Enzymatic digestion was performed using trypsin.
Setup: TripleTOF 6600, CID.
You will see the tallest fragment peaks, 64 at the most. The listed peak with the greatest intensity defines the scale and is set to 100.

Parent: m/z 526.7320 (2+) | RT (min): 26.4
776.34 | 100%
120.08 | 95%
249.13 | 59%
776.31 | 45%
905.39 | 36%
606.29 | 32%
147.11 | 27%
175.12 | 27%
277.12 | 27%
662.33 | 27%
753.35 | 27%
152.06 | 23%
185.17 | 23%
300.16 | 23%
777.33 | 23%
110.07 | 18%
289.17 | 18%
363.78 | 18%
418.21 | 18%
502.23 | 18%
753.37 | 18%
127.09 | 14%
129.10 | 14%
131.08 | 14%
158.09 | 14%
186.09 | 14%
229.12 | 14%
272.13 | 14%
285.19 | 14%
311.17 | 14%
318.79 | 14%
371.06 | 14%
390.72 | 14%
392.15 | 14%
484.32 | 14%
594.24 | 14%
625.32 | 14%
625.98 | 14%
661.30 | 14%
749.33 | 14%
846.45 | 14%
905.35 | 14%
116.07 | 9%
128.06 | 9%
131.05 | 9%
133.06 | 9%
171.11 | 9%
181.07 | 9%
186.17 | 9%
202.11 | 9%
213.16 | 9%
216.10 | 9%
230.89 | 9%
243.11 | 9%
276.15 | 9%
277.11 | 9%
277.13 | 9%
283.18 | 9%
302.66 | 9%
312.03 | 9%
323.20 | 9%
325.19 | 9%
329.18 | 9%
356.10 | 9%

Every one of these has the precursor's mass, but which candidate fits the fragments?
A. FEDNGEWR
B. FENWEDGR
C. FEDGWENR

(C)
For the b and y ions, the match counts are 6 for A, 4 for B and 8 for C.

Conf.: very strong
Labelled peaks:
m/z 120.08: F immonium
m/z 158.09: y1-NH3
m/z 175.12: y1
m/z 249.13: a2
m/z 277.12: b2
m/z 289.17: y2
m/z 392.15: b3
m/z 418.21: y3
m/z 661.30: y5
m/z 776.34: y6
m/z 905.39: y7